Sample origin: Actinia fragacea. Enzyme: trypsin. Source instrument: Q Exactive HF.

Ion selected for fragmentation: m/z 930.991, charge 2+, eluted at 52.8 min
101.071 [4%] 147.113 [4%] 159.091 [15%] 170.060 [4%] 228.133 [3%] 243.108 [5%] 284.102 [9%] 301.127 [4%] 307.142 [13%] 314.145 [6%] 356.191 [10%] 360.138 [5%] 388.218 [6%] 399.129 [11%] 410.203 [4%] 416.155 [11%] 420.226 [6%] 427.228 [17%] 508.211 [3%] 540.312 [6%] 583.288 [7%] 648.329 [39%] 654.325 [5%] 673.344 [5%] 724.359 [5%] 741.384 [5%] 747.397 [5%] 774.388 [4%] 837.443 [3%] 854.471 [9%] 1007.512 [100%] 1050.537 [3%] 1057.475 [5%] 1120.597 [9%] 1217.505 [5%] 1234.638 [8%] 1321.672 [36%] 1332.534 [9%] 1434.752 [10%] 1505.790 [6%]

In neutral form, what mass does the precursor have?
Mass (neutral) 1859.967 Da, computed as (m/z − 1.00728) × 2.

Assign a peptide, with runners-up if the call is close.
LNQAISNIPYVPTSSTR
Match confidence: almost certain

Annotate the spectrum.
648.329 y6, 747.397 y7, 1007.512 y9, 1120.597 y10, 1234.638 y11, 1321.672 y12, 1434.752 y13, 1505.790 y14, 228.133 b2, 356.191 b3, 427.228 b4, 540.312 b5, 741.384 b7, 854.471 b8, 410.203 b4-NH3, 724.359 b7-NH3, 837.443 b8-NH3, 243.108 int(NQ), 314.145 int(NQA), 101.071 imm. Q